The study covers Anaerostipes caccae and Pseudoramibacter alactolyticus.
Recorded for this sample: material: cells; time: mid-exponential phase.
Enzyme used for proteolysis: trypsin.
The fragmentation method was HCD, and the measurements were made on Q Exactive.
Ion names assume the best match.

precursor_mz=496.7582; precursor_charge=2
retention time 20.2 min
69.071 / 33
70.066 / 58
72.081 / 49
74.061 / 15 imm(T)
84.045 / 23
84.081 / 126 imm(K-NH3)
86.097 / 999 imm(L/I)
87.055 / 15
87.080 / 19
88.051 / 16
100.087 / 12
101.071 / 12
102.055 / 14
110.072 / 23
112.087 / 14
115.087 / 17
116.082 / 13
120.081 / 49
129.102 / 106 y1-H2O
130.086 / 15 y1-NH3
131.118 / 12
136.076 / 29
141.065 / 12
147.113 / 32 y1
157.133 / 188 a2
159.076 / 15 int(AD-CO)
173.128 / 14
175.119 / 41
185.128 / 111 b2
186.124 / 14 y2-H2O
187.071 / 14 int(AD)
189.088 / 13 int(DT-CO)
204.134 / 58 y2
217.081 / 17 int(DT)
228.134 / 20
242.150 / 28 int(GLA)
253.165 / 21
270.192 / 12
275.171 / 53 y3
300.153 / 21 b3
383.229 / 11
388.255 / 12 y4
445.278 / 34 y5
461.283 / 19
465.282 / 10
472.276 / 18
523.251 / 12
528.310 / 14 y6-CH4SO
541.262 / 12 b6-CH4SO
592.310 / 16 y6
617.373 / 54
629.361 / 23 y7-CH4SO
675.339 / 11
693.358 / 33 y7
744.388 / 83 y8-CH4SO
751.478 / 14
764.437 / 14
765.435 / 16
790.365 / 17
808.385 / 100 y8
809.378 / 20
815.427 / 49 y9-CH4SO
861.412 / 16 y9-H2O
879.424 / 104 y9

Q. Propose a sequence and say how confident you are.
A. IADTM[Oxidation]GLAGK (prob. 99%)

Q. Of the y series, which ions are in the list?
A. y1, y2, y3, y4, y5, y6, y7, y8 and y9.

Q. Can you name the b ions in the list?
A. b2 and b3.

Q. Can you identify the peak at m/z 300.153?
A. What appears at m/z 300.153 is b3, namely the first 3 residues (IAD), charge 1+.